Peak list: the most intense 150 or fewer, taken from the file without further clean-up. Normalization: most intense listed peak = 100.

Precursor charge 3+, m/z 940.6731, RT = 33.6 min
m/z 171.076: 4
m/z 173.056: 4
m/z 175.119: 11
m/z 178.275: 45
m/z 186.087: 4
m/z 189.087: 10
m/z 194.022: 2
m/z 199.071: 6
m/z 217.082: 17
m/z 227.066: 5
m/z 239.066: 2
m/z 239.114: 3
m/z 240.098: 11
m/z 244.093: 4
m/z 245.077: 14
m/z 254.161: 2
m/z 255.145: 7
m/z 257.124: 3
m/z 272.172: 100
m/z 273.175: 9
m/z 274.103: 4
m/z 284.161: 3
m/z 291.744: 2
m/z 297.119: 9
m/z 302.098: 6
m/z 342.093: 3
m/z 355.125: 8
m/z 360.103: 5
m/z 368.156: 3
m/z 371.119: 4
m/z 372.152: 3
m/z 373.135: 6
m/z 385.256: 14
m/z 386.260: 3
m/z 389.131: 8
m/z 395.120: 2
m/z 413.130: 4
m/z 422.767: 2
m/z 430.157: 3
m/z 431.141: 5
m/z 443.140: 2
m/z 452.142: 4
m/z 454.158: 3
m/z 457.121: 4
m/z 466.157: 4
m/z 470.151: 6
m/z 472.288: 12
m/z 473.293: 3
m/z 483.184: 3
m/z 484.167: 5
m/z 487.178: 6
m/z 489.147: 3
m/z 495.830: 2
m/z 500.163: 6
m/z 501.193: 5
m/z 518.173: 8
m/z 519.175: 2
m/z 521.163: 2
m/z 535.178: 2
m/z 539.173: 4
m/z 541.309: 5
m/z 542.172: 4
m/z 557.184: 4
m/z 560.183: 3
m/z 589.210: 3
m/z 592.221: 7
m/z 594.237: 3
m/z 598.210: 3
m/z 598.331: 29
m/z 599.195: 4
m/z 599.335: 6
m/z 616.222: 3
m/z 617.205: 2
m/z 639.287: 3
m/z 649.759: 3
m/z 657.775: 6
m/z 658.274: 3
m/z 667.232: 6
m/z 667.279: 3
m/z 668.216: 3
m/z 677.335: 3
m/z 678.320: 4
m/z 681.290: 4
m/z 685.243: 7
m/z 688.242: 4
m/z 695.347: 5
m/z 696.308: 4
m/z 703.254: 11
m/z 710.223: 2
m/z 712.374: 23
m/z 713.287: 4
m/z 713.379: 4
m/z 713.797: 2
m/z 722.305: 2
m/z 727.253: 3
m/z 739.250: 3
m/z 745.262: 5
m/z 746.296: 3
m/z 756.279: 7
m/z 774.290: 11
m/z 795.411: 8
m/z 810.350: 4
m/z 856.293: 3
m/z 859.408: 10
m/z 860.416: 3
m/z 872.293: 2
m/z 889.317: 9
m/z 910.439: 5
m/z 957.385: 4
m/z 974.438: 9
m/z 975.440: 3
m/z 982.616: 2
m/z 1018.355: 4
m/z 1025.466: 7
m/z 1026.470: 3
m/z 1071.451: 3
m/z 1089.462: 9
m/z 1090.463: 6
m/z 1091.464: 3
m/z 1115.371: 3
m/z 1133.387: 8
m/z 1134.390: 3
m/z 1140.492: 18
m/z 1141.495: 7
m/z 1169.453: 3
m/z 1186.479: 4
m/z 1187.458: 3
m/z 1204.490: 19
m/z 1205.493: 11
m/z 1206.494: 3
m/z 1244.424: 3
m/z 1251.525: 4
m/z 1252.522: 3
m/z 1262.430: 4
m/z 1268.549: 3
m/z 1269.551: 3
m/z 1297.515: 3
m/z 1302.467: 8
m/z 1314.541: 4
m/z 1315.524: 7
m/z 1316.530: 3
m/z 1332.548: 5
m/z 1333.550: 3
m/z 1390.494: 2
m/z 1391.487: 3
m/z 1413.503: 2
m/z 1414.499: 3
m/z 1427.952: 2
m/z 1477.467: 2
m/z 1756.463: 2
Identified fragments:
- y1 +R, 175.119
- y2 +P, 272.172
- y3 +L, 385.256
- y4 +S, 472.288
- y5 +S[Phospho], 639.287
- y6 +G, 696.308
- y7 +N, 810.350
- y8 +M[Oxidation], 957.385
- y11 +DDD, 1302.467
- b2 +SE, 217.082
- b3 +G, 274.103
- b4 +D, 389.131
- b5 +E, 518.173
- b7 +GQ, 703.254
- b8 +A, 774.290
- b9 +D, 889.317
- b10 +E, 1018.355
- b11 +D, 1133.387
- b12 +E, 1262.430
- b13 +Q, 1390.494
- y2-H2O, 254.161
- y2-NH3, 255.145
- y5-H3PO4, 541.309
- y6-H3PO4, 598.331
- y7-H3PO4, 712.374
- y8-H3PO4, 859.408
- y9-H3PO4, 974.438
- y10-H3PO4, 1089.462
- y11-H3PO4, 1204.490
- y12-H3PO4, 1332.548
- y12-NH3, 1413.503
- b2-H2O, 199.071
- b4-H2O, 371.119
- b5-H2O, 500.163
- b6-H2O, 557.184
- b7-H2O, 685.243
- b8-H2O, 756.279
- b9-NH3, 872.293
- b11-H2O, 1115.371
- b12-H2O, 1244.424
- a2, 189.087
- a8, 746.296
- int(GD), 173.056
- int(GQ), 186.087
- int(DE-H2O), 227.066
- int(QD), 244.093
- int(DE), 245.077
- int(QQ), 257.124
- int(EGD), 302.098
- int(DED-H2O), 342.093
- int(DEQ-H2O), 355.125
- int(DED), 360.103
- int(QQD), 372.152
- int(DEQ), 373.135
- int(DEGQ), 430.157
- int(EGDE), 431.141
- int(QQDD), 487.178
- int(DEDE), 489.147
- int(DEQQ), 501.193
- y2 isotope, 273.175
- y3 isotope, 386.260
- y4 isotope, 473.293
- b5 isotope, 519.175
- y6-H3PO4 isotope, 599.335
- y7-H3PO4 isotope, 713.379
- y8-H3PO4 isotope, 860.416
- y9-H3PO4 isotope, 975.440
- y10-H3PO4 isotope, 1090.463
- y10-H3PO4 2nd isotope, 1091.464
- b11 isotope, 1134.390
- y11-H3PO4 isotope, 1205.493
- y11-H3PO4 2nd isotope, 1206.494
- y12-H3PO4 isotope, 1333.550
- b13 isotope, 1391.487
- y12-NH3 isotope, 1414.499
Interpretation: SEGDEGQADEDEQQDDDM[Oxidation]NGS[Phospho]SLPR (secure, 98%)
PTMs: oxidation on M18 and phosphorylation on S21
Formula: C103H159N32O57PS
Monoisotopic mass: 2818.9985 Da
Mass error: -0.4 ppm
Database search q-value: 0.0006
Protein's organism: Saccharomyces cerevisiae
Precursor neutral mass: 2818.997 Da
Stretches of unproven order: S1-E2, G6-Q7

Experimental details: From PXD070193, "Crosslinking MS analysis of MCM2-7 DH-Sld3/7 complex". The sample under study is from Saccharomyces cerevisiae. Digest: trypsin. Spectrometer: Orbitrap Fusion Lumos.